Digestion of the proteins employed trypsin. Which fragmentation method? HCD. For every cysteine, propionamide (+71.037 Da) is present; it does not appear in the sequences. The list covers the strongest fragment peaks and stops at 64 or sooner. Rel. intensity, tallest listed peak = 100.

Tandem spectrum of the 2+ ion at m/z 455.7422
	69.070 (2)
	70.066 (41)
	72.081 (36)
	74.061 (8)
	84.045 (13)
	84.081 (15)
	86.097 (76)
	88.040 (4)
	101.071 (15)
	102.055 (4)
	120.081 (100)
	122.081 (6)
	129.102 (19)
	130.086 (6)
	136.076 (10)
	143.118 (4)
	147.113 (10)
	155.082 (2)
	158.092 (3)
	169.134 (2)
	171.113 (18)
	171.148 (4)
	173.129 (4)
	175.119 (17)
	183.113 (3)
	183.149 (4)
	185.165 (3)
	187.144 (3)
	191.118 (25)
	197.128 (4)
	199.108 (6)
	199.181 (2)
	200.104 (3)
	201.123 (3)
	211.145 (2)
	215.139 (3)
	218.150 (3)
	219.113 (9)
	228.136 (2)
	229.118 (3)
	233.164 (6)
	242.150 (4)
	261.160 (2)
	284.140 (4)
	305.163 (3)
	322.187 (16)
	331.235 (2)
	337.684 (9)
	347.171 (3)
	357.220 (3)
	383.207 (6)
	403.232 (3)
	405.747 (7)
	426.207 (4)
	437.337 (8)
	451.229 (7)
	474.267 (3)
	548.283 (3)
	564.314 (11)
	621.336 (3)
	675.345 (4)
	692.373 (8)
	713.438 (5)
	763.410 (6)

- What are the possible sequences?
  {"FAQLEFR": "99%"}

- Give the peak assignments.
  84.05 imm. E-H2O, 86.10 imm. L/I, 101.07 imm. Q, 102.06 imm. E, 120.08 imm. F, 158.09 y1-NH3, 175.12 y1, 191.12 a2, 200.10 internal AQ, 219.11 b2, 242.15 internal QL, 305.16 y2-NH3, 322.19 y2, 337.68 y5-H2O++, 347.17 b3, 451.23 y3, 564.31 y4, 675.35 y5-NH3, 692.37 y5, 763.41 y6

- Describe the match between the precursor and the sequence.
  -1.1 ppm, based on a calculated m/z of 455.7427.

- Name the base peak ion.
  The peak at m/z 120.081 is imm. F: the immonium ion of phenylalanine.